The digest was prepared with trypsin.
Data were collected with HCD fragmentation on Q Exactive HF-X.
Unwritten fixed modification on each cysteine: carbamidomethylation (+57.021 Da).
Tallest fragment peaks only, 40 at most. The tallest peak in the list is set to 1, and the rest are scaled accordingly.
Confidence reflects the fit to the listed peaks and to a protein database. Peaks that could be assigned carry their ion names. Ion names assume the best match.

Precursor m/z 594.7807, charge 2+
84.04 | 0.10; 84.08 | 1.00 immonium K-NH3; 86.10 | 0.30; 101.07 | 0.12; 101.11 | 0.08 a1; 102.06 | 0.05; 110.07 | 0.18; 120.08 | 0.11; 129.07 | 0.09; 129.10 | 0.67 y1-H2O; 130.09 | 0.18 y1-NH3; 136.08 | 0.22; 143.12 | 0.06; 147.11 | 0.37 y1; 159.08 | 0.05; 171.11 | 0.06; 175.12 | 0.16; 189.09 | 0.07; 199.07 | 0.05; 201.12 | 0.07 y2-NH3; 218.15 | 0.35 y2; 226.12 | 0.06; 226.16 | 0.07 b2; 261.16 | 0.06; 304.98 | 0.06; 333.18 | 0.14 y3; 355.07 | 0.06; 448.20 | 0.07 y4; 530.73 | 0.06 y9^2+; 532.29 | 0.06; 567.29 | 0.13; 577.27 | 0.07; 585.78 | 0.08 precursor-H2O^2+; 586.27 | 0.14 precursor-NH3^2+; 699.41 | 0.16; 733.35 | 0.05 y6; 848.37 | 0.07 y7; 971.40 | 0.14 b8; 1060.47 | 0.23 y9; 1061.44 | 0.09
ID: KPDDWVDDAK
Confidence: firm, 99%
Molecular formula: C52H77N13O19
Calculated monoisotopic mass: 1187.5459 Da
Intensity explained: 61%
Backbone bonds with an ion: 8 of 9
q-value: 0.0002
Residues the ladder does not order: W5-V6